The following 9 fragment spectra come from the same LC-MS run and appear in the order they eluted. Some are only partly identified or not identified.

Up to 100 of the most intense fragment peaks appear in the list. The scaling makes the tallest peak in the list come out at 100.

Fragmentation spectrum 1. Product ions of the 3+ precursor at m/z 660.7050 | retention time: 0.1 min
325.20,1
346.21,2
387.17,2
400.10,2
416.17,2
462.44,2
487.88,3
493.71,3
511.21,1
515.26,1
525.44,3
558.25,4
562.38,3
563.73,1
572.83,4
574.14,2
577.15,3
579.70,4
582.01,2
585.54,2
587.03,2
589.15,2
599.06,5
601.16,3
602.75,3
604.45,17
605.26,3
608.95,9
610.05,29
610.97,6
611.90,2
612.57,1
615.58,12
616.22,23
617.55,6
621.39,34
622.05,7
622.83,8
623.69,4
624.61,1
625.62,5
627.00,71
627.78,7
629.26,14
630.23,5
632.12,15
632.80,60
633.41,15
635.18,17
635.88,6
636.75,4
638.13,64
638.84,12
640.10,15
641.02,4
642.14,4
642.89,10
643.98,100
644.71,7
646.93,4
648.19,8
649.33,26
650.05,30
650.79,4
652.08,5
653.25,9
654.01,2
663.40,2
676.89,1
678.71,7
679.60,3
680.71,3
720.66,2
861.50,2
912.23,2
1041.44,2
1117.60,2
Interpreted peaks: -
Sequence: no confident match
Neutral mass: 1979.093 Da

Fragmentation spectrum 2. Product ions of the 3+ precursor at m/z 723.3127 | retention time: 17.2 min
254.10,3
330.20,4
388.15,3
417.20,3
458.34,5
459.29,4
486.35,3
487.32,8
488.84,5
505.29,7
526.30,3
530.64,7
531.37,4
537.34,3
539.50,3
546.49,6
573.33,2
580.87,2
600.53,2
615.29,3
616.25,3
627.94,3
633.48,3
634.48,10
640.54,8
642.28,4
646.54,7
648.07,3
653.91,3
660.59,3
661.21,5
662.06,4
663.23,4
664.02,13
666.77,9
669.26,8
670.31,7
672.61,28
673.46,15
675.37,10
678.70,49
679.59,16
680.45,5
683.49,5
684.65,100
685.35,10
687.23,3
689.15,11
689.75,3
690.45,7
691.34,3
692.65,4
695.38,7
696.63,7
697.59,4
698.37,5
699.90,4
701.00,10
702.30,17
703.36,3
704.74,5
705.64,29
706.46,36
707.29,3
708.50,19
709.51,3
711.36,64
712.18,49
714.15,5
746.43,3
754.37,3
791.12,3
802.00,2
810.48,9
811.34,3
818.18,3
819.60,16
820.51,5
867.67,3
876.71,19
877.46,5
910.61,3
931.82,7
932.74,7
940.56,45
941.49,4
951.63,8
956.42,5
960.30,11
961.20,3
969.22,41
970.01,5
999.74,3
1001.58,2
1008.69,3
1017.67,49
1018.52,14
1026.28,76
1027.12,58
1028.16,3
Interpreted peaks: 684.65 b19+++; 1026.28 b19++; 711.36 b13++; 940.56 b17++; 969.22 b18++; 876.71 b16++ or y16++; 702.30 b13-H2O++; 819.60 b15++; 960.30 b18-H2O++ or b18-NH3++; 810.48 b15-H2O++; 417.20 y4+
Sequence: EKTGTDENTDSKDSENQGNV
Conf.: 85%
Close rivals: something unlisted - 15%
PTMs: none
Intensity explained: 35%
Bonds covered: 6 of 19
Neutral mass: 2166.916 Da

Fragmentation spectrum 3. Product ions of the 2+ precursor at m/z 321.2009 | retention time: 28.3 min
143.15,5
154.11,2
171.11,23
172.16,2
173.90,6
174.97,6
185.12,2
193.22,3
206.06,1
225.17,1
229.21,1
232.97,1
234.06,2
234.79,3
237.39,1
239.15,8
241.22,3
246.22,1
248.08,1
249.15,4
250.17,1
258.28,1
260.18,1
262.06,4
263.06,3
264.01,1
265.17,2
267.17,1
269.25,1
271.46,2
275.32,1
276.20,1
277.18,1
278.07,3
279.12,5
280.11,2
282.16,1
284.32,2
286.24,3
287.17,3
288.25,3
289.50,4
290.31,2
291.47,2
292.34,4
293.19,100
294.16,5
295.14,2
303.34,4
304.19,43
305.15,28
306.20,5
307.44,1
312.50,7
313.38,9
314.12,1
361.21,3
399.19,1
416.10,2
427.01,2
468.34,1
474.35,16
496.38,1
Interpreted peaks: -
Sequence: unassigned
Neutral mass: 640.387 Da

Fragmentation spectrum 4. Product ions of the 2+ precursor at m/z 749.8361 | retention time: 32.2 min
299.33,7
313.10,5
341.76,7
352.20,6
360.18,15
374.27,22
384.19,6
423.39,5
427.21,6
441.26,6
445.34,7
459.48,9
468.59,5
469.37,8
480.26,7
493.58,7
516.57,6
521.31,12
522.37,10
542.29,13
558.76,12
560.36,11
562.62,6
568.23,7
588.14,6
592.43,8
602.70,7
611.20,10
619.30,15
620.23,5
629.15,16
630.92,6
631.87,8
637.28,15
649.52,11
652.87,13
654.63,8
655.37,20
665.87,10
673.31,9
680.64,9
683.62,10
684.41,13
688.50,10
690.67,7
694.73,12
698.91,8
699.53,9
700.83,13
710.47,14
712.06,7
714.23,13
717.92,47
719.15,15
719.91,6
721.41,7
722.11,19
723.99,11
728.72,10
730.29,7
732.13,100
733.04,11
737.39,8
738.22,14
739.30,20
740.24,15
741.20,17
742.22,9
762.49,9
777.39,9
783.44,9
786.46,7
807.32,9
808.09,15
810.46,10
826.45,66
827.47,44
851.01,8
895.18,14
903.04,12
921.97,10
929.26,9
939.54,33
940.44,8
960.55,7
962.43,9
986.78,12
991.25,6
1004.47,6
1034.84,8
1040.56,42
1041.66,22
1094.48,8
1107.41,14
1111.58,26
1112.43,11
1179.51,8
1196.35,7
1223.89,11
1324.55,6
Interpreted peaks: -
Sequence: unidentified
Neutral mass: 1497.658 Da

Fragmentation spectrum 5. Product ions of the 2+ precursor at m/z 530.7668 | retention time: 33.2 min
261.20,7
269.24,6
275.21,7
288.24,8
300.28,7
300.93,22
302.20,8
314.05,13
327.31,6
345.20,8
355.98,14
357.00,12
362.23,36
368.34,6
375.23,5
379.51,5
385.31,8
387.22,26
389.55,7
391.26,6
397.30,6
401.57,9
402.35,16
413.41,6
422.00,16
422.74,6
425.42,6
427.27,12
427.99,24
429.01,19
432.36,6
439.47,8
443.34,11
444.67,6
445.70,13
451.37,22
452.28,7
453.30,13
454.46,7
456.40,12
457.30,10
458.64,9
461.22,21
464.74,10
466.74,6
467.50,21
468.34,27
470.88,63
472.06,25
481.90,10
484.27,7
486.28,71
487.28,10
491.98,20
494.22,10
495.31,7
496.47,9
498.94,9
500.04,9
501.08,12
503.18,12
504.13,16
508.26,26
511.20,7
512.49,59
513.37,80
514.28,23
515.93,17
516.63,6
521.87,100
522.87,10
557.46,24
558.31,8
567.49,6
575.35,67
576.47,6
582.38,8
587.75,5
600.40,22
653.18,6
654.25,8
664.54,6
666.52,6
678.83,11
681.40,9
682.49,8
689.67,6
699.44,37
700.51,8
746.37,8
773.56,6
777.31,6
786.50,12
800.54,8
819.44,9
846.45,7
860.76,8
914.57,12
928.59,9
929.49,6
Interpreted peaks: 521.87 p-H2O++; 486.28 b5+; 575.35 y5+; 699.44 b7+; 362.23 y3+; 468.34 b5-H2O+; 387.22 b4+; 600.40 b6+; 461.22 y4+; 914.57 b9+; 487.28 b5+ 13C; 681.40 b7-H2O+; 345.20 y3-NH3+; 582.38 b6-H2O+; 700.51 b7+ 13C; 800.54 b8+; 261.20 y2+; 846.45 y8+; 576.47 y5+ 13C
Sequence: VDATVNVTNQ
Conf.: 95%
Close rivals: n/a
PTMs: none
Intensity explained: 33%
Bonds covered: 7 of 9
Neutral mass: 1059.519 Da

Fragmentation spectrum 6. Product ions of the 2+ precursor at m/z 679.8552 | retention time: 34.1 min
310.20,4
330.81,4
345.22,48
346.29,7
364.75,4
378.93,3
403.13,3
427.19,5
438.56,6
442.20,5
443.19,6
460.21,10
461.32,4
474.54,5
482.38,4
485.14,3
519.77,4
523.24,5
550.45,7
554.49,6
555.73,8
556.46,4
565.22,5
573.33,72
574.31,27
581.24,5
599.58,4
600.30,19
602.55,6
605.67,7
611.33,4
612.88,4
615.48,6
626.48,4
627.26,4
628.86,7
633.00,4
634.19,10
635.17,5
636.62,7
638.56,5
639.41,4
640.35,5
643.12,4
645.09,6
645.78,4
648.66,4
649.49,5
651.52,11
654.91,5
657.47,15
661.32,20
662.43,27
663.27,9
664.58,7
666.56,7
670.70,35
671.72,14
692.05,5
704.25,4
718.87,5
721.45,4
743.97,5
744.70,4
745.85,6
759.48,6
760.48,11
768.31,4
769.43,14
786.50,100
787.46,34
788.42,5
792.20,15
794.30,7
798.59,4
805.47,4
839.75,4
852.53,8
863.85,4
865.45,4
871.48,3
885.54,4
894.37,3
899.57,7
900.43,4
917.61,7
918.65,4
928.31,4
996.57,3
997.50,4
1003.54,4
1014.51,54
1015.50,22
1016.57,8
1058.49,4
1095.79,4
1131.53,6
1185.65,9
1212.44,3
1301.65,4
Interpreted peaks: -
Sequence: unidentified
Neutral mass: 1357.696 Da

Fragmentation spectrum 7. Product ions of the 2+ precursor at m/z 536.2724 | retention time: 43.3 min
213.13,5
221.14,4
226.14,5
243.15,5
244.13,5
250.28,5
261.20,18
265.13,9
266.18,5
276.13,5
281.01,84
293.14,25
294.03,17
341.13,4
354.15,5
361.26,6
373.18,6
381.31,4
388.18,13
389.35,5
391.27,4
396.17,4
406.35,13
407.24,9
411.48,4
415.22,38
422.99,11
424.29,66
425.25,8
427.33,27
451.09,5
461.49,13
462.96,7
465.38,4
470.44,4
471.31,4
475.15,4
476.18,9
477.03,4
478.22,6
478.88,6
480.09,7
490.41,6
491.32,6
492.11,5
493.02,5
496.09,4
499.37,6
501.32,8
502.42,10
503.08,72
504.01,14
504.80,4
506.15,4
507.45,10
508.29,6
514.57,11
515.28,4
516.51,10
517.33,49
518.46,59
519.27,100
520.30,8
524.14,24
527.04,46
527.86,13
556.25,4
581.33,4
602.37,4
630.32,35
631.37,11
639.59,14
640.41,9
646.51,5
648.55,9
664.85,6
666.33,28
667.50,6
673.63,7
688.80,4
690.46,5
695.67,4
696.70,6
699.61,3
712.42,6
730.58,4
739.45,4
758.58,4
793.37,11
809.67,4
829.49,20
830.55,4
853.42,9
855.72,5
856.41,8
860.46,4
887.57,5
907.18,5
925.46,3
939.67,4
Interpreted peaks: 424.29 y3+; 517.33 b4-H2O+; 527.04 p-H2O++; 415.22 y6++; 630.32 b5-H2O+; 666.33 y5+; 829.49 y6+; 261.20 y2+; 388.18 b3-H2O+; 631.37 b5-H2O+ 13C; 793.37 b6-H2O+; 425.25 y3+ 13C; 667.50 y5+ 13C; 243.15 b2+; 389.35 b3-H2O+ 13C; 830.55 y6+ 13C; 925.46 b7+
Sequence: EIYEIYNK
Conf.: 85%
Close rivals: something unlisted - 15%
PTMs: none
Intensity explained: 30%
Bonds covered: 5 of 7
Neutral mass: 1070.530 Da

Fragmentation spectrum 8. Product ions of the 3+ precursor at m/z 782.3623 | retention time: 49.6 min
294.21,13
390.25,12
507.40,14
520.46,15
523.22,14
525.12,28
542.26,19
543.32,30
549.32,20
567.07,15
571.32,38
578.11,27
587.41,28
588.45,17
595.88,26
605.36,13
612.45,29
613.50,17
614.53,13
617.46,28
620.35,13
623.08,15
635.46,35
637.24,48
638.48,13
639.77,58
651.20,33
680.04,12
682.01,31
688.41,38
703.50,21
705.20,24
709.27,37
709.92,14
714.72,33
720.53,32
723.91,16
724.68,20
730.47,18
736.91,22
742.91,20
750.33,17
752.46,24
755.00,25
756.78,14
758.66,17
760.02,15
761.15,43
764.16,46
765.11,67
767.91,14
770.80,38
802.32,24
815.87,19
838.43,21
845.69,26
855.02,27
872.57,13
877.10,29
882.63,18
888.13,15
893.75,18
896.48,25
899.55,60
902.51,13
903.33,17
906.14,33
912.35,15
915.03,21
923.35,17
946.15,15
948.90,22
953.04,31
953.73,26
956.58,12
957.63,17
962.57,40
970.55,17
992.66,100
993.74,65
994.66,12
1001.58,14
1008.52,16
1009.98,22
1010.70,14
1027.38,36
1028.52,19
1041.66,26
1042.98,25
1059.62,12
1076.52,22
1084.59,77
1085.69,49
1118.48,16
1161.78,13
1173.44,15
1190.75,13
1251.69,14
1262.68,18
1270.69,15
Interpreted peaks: 1084.59 y10+; 899.55 y7+; 1085.69 y10+ 13C; 637.24 y5+; 688.41 b15++; 709.27 y14++; 1027.38 y9+; 635.46 y13++; 953.04 b20-H2O++; 855.02 b18++; 595.88 b12++; 1009.98 y20++; 1076.52 b10+; 1028.52 y9+ 13C; 542.26 b5+; 970.55 y8+; 758.66 y15++; 723.91 b16++; 294.21 y2+; 902.51 y18++
Sequence: INVSQNSSVM[Oxidation]GGAGGADFTLEM[Oxidation]K
Conf.: 99%
Close rivals: n/a
PTMs: oxidation on M10 and oxidation on M22
Intensity explained: 25%
Bonds covered: 12 of 22
Neutral mass: 2344.065 Da

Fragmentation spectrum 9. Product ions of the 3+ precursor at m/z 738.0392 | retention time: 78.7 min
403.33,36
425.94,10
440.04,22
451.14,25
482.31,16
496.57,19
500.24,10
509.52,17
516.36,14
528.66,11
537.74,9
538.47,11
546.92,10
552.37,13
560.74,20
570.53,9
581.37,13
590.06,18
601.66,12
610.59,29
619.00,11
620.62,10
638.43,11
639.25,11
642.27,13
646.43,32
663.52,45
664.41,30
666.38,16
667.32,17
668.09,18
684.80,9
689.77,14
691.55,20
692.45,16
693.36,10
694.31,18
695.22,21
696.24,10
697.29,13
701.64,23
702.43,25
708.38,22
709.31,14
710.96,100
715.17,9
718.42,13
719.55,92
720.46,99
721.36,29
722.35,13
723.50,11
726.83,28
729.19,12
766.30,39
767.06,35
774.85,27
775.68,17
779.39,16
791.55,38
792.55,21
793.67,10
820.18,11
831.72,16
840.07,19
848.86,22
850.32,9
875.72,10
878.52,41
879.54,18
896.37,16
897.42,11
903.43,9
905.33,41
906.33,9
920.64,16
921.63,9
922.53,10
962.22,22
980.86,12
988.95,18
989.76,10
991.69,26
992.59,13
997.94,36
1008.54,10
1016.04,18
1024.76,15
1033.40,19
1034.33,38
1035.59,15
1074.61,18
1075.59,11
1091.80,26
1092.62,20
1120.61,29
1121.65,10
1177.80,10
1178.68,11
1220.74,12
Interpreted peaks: -
Sequence: not identified
Neutral mass: 2211.096 Da

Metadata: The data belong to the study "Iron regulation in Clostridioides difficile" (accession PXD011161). The origin of the sample is Clostridioides difficile 050-P50-2011. Recorded for this sample: material: cells (cytoplasmic proteome); genotype: wild type; treatment: high iron; dose: 15 µM iron; time: exponential growth phase; medium: Clostridium difficile minimal medium (CDMM). The digesting enzyme was trypsin. Measured on LTQ Orbitrap Elite (CID). Fragment tolerance: 0.5 m/z.